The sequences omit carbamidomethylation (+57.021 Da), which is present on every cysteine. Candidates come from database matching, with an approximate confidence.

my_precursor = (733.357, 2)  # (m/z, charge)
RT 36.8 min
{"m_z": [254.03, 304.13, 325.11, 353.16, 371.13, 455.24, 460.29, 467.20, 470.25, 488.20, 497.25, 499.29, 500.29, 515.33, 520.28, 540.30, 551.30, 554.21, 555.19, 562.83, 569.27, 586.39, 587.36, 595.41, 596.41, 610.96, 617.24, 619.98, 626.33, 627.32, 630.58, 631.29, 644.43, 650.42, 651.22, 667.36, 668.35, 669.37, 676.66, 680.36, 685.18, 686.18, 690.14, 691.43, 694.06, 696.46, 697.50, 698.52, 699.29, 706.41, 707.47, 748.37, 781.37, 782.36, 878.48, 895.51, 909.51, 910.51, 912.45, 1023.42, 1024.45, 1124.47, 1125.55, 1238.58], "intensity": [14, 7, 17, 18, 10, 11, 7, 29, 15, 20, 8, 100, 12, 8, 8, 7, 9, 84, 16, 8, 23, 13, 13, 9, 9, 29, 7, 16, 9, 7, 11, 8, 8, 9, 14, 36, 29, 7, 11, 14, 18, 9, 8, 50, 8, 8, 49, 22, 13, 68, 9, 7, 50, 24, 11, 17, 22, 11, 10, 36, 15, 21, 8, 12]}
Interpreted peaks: 304.13 [y2 +ER], 467.20 [y3 +Y], 554.21 [y4 +S], 667.36 [y5 +L], 781.37 [y6 +N], 909.51 [y7 +Q], 455.24 [y7++], 1023.42 [y8 +N], 1124.47 [y9 +T], 562.83 [y9++], 1238.58 [y10 +N], 619.98 [y10++], 685.18 [b6], 912.45 [b8 +NL], 325.11 [b3-NH3], 540.30 [b5-NH3], 555.19 [y4 iso1], 686.18 [b6 iso1], 910.51 [y7 iso1], 1024.45 [y8 iso1], 1125.55 [y9 iso1]
Leading candidate: LNNTNQNLSYER (confidence 99%)
PTMs: none
Molecular formula: C60H96N20O23
Share of listed intensity explained: 37%
Backbone bonds with an ion: 9 of 11
Protein match: ABC transporter ATP binding protein (mhp611, Q5ZZU6)
Location: 16-27
Species: Mesomycoplasma hyopneumoniae
Neutral mass: 1464.699 Da

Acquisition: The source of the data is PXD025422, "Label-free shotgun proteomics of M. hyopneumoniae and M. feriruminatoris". Organisms in this study: Mesomycoplasma hyopneumoniae 232 and Mycoplasma feriruminatoris. Sample details: strain: 232; material: cells; medium: Hayflick medium without glucose with 0.5% sodium pyruvate; time: 48 h growth. The digestion used trypsin. Instrument: LTQ Orbitrap Velos (fragmentation by CID). Fragments were measured at unit resolution, so match them within 0.5 m/z.